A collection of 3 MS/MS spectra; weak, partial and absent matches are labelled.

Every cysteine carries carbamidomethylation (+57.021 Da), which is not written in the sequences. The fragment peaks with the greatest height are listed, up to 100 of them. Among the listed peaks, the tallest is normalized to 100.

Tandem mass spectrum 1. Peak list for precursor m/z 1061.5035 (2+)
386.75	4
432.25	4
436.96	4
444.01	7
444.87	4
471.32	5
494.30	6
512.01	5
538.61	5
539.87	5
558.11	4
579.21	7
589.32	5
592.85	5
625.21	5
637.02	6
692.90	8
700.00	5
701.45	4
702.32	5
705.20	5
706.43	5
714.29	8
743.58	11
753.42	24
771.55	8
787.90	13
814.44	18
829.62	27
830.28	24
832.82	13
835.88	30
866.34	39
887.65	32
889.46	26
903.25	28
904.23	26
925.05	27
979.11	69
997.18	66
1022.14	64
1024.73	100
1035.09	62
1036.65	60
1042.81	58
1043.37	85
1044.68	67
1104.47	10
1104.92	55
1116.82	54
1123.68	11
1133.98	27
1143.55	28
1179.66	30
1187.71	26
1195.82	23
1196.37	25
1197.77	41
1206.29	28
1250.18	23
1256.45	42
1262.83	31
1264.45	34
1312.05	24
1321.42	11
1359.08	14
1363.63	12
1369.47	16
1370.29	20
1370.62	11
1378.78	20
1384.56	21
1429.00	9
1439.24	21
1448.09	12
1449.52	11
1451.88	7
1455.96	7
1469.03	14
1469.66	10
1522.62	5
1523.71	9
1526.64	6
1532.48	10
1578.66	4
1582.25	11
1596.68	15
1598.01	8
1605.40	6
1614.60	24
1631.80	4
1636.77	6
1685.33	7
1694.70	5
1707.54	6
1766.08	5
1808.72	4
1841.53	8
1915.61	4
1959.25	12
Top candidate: ELDSLDLNNLELGGLNMDF (25%)
Annotated peaks: 558.11: b5; 753.42: y7; 866.34: y8; 1256.45: b11; 1369.47: b12; 1449.52: y13; 1578.66: b15-18; 1596.68: b15

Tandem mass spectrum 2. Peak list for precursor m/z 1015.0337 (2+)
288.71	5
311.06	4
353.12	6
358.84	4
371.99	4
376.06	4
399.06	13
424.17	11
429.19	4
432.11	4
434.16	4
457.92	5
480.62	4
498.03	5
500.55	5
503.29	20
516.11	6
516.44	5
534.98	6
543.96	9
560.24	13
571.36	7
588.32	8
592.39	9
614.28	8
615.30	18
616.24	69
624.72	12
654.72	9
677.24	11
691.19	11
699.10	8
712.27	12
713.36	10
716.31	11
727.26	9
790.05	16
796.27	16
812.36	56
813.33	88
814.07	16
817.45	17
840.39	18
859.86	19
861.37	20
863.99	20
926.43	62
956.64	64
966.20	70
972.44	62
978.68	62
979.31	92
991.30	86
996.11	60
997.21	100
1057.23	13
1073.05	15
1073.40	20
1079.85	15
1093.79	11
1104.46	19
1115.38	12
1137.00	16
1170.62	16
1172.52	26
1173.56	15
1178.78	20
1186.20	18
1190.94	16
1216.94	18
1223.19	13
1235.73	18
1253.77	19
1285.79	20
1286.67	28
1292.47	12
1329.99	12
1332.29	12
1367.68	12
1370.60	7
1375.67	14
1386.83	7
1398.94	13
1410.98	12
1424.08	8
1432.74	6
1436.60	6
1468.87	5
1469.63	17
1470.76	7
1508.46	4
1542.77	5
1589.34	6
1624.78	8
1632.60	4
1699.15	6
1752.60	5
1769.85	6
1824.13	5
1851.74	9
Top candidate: AANDN[Deamidated]GSIIVFLPGVGEINK (85%); AAN[Deamidated]DNGSIIVFLPGVGEINK (10%)
Theoretical neutral mass: 2028.0528 Da
Source protein: Putative ATP-dependent RNA helicase YLR419W (YLR419W, Q06698)
Annotated peaks under the best match: 371.99: b4; 503.29: y4; 516.11: a6; 543.96: b6; 560.24: y5; 614.28: b7-17; 716.31: y7; 727.26: b8-17; 796.27: y8-17; 813.33: y8; 840.39: b9-17; 926.43: y9; 956.64: b10; 979.31: y19^2; 1073.40: y10; 1172.52: y11; 1173.56: y11 isotope; 1285.79: y12; 1370.60: b14; 1398.94: y13; 1468.87: y14-17; 1469.63: b15; 1470.76: b15 isotope; 1542.77: y15

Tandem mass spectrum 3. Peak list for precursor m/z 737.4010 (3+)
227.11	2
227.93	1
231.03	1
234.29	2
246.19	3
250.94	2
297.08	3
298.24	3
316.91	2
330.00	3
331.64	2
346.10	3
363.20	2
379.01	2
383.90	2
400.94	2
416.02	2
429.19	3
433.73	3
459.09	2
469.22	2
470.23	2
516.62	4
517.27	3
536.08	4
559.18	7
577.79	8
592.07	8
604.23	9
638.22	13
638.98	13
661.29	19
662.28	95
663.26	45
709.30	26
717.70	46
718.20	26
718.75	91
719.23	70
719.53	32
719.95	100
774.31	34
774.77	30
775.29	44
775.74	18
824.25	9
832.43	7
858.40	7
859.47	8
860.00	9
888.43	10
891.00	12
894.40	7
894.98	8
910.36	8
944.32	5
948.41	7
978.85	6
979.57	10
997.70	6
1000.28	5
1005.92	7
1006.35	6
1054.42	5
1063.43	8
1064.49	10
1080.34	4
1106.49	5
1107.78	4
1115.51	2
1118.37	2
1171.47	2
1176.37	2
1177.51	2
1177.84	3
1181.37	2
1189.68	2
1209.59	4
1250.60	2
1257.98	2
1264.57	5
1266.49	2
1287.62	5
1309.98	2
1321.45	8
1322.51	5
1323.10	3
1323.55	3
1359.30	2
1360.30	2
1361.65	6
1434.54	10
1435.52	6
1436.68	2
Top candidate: VFLMFWANQALLIPSPYAK isolated at M+1 (75%)
Annotated peaks: 638.22: b5; 661.29: b11^2; 662.28: y6; 663.26: y6 isotope; 709.30: b12-18^2 or b12-17^2; 717.70: b12^2; 774.31: b13^2; 775.29: y7; 824.25: b6; 860.00: y15^2; 888.43: y8; 1434.54: b12; 1435.52: b12 isotope

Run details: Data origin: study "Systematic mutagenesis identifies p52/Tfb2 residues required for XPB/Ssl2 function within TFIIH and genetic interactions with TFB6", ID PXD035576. Derived from Saccharomyces cerevisiae. The digestion used trypsin. The data come from Orbitrap Eclipse. Fragment m/z values are accurate only to about 0.5.